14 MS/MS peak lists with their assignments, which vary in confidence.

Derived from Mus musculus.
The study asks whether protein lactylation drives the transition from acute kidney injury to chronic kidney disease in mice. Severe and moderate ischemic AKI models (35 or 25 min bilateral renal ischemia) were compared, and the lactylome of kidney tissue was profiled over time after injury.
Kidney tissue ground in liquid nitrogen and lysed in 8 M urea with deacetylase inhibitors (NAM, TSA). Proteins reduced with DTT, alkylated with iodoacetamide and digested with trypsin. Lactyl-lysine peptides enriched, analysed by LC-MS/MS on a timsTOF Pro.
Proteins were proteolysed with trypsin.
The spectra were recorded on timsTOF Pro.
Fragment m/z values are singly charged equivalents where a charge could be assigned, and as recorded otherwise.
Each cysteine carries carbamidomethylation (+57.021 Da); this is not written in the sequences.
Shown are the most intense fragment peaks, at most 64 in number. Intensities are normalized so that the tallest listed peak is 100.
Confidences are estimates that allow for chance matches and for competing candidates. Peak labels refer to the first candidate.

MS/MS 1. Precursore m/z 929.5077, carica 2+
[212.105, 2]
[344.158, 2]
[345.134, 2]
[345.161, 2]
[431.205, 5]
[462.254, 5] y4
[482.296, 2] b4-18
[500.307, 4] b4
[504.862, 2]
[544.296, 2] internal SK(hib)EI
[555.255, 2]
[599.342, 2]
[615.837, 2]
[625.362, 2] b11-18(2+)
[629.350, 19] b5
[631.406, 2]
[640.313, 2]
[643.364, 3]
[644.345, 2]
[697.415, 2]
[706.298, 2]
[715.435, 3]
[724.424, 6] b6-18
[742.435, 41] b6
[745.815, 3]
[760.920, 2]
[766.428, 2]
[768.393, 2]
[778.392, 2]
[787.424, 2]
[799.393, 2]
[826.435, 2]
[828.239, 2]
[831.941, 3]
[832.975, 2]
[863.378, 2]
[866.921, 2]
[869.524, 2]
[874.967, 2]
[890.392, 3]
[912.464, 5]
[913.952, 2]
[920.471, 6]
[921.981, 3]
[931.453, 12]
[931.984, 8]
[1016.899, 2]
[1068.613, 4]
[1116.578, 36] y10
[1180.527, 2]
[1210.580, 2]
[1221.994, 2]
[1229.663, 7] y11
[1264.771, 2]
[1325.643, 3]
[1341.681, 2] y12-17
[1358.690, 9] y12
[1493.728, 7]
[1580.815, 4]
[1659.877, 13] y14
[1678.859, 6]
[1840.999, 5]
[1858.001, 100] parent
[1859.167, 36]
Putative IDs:
1. VVSK(hib)EIPVESIEEVSK | tentative

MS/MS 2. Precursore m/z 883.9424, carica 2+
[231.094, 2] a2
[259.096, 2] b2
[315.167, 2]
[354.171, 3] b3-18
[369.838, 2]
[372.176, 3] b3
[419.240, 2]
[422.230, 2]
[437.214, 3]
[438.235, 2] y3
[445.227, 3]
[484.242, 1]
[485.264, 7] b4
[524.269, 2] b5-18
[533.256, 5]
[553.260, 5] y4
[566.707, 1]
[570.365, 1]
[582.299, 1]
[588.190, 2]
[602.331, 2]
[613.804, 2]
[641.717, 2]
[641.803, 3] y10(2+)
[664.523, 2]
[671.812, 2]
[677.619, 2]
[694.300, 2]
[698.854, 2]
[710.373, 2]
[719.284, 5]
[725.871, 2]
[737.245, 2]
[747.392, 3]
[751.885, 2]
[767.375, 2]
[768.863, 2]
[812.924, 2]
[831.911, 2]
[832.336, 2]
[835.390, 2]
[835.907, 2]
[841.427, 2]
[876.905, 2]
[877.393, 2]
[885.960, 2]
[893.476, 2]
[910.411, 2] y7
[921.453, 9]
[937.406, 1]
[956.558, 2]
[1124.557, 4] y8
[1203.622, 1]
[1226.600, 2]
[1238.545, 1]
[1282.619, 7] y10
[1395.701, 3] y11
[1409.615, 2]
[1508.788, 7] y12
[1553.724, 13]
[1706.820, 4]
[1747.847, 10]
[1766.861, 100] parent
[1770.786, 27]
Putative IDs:
1. EELLGTK(hib)EVEDYQK | fairly confident
Cleavages seen: 7 of 13

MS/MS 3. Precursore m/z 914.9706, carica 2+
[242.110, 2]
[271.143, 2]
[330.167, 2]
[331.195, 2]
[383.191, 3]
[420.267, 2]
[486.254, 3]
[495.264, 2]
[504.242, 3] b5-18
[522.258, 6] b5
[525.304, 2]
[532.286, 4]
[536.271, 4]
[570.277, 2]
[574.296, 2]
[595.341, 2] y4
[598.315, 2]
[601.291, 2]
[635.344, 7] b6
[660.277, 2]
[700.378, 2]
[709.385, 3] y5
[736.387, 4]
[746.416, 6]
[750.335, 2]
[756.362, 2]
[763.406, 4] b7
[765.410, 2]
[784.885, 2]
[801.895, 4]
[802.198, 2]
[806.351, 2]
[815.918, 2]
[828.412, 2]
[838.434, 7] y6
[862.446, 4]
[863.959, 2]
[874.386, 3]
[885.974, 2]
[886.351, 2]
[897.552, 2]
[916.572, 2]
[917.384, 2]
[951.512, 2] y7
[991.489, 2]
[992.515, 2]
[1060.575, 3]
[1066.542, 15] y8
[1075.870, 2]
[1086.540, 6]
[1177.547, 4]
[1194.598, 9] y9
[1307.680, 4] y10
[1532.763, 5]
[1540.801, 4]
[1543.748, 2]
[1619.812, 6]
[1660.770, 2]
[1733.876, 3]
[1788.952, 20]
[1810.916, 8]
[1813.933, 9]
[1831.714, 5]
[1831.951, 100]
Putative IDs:
1. VTSAYLQDIENAYKK(hib) | tentative
2. VTSAYLQDIENAYK(hib)K | doubtful

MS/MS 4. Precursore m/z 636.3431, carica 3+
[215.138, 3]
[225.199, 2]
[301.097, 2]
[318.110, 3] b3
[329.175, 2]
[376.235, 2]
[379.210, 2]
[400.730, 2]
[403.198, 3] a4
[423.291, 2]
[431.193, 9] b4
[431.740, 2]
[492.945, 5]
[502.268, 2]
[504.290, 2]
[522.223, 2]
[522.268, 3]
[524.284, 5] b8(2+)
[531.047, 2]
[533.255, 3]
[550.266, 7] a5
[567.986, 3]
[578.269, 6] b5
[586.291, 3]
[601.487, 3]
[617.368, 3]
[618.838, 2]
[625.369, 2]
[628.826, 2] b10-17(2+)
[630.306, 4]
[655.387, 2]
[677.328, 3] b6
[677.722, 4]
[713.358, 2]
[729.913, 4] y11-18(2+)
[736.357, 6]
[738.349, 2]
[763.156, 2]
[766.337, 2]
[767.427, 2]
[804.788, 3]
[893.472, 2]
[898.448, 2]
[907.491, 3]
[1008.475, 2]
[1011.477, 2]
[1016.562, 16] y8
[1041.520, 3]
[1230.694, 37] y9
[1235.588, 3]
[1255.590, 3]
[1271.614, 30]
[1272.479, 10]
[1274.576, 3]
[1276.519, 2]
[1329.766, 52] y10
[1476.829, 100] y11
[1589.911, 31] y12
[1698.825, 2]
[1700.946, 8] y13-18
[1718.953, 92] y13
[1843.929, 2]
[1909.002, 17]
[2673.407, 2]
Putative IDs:
1. GMELFVK(hib)RPEFQALR | tentative

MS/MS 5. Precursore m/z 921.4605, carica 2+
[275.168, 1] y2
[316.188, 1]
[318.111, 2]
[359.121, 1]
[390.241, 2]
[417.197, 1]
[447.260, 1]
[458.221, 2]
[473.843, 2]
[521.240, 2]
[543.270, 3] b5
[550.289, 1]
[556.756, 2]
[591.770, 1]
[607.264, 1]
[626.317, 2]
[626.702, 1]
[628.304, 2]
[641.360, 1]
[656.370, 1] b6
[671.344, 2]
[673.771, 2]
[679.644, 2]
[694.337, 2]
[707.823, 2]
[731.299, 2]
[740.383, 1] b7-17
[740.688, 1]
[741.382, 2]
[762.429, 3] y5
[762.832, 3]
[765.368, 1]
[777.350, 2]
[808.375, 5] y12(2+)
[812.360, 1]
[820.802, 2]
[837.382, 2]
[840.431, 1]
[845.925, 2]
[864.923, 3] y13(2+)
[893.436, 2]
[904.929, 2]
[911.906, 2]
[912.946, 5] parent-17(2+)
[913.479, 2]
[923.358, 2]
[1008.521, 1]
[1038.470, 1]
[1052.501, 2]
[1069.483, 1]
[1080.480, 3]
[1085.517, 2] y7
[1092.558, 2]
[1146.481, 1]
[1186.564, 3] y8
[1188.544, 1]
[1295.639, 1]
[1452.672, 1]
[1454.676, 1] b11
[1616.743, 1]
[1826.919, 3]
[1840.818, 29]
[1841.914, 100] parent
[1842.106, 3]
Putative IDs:
1. IISDNLTYCK(hib)CLQK | doubtful
2. IISDNLTYCKCLQK(hib) | doubtful

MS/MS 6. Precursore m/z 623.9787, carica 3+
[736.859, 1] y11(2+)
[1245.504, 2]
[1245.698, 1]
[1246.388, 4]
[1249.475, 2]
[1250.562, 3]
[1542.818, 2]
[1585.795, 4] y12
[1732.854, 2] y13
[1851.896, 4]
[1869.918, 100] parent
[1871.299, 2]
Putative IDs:
1. HFLK(hib)TALNHCNLCR | doubtful

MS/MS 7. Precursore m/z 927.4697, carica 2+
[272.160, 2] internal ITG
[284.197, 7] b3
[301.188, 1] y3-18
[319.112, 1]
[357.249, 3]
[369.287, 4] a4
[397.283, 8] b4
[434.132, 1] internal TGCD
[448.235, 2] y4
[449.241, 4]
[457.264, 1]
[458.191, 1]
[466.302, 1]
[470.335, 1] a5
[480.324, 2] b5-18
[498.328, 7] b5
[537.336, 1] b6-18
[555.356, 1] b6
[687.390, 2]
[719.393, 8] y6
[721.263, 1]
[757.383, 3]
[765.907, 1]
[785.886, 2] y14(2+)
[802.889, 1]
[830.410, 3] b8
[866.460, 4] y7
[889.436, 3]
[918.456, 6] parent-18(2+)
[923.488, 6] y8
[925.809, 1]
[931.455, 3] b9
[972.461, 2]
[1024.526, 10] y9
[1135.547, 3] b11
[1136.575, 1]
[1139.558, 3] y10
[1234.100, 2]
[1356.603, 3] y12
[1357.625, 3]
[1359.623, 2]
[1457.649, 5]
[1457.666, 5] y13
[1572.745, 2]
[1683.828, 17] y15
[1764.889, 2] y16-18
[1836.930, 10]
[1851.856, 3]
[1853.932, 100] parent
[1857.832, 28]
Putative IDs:
1. AVLITGCDTGFGK(hib)ETAK | fairly confident
Cleavages seen: 11 of 16

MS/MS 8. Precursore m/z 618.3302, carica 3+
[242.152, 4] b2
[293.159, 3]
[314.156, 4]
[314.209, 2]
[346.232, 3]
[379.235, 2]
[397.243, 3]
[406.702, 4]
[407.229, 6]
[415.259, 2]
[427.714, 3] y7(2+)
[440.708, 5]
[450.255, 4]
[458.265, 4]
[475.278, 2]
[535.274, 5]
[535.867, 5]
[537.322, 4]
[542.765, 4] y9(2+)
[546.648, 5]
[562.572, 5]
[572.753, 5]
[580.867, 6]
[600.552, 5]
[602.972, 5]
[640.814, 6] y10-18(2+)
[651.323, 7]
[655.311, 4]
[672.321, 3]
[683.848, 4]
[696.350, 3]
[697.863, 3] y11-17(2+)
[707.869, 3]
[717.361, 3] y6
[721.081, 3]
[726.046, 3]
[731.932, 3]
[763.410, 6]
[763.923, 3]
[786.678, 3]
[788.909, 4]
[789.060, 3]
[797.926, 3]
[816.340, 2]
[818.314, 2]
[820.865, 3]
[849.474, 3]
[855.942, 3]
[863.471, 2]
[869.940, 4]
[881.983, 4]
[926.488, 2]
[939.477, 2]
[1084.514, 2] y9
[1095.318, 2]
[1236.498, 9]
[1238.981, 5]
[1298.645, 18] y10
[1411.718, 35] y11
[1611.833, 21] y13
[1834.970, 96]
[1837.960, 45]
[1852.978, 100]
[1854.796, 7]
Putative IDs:
1. QLSILK(hib)ETHQDELGR | doubtful

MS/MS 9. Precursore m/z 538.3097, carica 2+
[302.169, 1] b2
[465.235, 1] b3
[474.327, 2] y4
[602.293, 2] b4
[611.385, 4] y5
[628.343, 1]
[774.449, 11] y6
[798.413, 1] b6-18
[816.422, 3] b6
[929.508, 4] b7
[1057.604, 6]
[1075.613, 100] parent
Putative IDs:
1. SK(hib)YHTLLK | fairly confident
Cleavages seen: 5 of 7

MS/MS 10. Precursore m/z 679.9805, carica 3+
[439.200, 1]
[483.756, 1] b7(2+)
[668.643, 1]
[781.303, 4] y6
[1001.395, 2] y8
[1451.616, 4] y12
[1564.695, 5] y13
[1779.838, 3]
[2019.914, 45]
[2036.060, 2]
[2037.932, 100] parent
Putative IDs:
1. QMK(hib)IIHEAGYSEEECK | doubtful

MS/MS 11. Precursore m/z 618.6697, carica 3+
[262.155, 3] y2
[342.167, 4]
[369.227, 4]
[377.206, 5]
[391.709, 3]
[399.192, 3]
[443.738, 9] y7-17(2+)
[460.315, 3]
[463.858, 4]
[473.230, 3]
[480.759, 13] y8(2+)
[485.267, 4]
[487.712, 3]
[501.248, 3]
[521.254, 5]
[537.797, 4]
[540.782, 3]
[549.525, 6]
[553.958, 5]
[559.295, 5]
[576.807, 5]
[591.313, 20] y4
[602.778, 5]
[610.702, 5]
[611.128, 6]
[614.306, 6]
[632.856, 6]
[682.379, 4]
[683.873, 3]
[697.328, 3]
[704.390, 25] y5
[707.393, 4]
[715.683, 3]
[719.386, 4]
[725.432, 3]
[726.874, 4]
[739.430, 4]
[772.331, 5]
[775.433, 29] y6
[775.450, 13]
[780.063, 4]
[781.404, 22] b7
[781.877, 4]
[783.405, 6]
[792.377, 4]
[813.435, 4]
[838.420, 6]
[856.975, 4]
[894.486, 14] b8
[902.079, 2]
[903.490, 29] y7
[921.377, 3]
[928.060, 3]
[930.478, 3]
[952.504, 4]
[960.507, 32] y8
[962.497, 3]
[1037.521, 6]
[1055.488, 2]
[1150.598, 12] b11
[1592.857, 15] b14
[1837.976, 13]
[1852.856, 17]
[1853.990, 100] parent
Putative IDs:
1. LM(ox)HQAALLGQALK(hib)DSR | tentative

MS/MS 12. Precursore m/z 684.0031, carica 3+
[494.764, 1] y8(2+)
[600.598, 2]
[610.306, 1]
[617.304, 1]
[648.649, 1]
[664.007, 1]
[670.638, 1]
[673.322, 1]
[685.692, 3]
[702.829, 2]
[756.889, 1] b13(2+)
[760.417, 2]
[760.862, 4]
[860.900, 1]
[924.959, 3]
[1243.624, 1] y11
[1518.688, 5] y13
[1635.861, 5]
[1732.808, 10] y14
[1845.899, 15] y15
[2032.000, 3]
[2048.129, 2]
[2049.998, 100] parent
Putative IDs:
1. GFLK(hib)DCPTGHLTVDEFK | tentative

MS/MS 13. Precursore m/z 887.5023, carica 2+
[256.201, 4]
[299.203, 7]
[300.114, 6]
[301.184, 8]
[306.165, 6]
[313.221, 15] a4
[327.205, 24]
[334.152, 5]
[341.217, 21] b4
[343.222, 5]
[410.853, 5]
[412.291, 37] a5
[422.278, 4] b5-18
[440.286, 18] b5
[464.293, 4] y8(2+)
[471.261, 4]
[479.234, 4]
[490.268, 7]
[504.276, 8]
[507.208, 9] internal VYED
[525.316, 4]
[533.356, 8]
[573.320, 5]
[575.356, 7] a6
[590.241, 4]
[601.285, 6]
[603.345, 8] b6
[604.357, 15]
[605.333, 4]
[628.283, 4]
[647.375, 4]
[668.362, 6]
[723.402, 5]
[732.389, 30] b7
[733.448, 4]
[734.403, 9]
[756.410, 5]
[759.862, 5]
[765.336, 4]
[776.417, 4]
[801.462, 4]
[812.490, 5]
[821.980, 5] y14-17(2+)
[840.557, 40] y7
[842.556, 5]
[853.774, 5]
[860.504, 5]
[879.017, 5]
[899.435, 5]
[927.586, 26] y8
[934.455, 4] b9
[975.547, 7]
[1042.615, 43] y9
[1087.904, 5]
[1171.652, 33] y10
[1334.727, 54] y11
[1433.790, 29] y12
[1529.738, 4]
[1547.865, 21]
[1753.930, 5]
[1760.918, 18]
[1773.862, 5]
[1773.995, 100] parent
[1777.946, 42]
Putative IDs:
1. GGLIVYEDSPLVKAVK(hib) | doubtful
2. GGLIVYEDSPLVK(hib)AVK | doubtful

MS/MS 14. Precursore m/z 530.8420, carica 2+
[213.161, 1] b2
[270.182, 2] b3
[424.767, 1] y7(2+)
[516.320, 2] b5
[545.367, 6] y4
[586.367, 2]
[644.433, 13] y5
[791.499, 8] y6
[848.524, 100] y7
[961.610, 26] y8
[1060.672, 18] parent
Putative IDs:
1. VLGFVK(hib)LAK | fairly confident
Cleavages seen: 5 of 8